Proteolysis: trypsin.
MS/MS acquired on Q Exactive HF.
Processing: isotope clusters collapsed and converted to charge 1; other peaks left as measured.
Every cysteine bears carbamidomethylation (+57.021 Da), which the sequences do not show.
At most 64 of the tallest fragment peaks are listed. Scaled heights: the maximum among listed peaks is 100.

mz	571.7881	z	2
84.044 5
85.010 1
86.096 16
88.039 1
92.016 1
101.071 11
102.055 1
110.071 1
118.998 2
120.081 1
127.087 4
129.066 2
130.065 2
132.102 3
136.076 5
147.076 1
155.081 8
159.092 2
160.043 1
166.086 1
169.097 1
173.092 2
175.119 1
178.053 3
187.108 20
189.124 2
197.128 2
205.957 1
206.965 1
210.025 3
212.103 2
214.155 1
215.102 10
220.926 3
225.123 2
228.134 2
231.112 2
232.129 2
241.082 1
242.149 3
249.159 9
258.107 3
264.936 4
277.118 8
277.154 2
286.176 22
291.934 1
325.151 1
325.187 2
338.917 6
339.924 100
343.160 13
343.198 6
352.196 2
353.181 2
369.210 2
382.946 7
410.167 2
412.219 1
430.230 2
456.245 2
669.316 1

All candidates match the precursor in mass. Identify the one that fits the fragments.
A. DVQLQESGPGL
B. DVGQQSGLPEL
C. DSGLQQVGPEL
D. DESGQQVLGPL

Option A. The b and y ion matches total 8 for A, 2 for B, 1 for C and 2 for D.

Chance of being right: 0.99
Identified fragments: immonium E-H2O at 84.044; immonium L/I at 86.096; a1 at 88.039; immonium Q at 101.071; immonium E at 102.055; y1 at 132.102; a2 at 187.108; y2 at 189.124; int(GPG) at 212.103; b2 at 215.102; y3 at 286.176; b3-H2O at 325.151; y4-H2O at 325.187; b3 at 343.160; y4 at 343.198; y5-H2O at 412.219; y5 at 430.230; b4 at 456.245; y7-H2O at 669.316